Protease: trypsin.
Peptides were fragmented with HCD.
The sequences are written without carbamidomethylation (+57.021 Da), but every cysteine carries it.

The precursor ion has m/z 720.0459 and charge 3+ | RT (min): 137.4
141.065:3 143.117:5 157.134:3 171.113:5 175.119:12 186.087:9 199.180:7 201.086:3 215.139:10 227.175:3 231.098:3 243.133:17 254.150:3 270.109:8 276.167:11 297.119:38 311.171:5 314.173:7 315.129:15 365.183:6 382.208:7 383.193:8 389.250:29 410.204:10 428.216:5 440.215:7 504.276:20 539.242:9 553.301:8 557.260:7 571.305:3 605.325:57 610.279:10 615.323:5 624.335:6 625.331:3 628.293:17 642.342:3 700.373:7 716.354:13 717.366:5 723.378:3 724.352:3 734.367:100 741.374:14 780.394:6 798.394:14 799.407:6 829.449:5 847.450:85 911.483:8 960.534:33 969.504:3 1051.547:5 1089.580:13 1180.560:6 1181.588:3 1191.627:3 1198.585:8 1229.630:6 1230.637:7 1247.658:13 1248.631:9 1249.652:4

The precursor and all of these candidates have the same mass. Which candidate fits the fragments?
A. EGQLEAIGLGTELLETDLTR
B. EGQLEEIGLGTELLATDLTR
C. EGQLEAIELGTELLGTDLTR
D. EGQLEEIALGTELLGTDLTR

It's A: EGQLEAIGLGTELLETDLTR.

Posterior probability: 99%
Annotated peaks:
143.117	int IG-CO
171.113	int IG
175.119	y1
186.087	int GQ
199.180	int LL-CO
201.086	int EA
215.139	int LT
227.175	int LL
231.098	int TE
243.133	int LE
276.167	y2
297.119	b3-H2O
314.173	int LEA
315.129	b3
389.250	y3
410.204	b4-H2O
428.216	b4
504.276	y4
539.242	b5-H2O
557.260	b5
605.325	y5
610.279	b6-H2O
615.323	y11-H2O^2
624.335	y11^2
628.293	b6
700.373	y13-H2O^2
716.354	y6-H2O
724.352	b7-NH3
734.367	y6
741.374	b7
780.394	b8-H2O
798.394	b8
829.449	y7-H2O
847.450	y7
911.483	b9
960.534	y8
1051.547	b11-H2O
1089.580	y9
1198.585	b12
1229.630	y11-H2O
1230.637	y11-NH3
1247.658	y11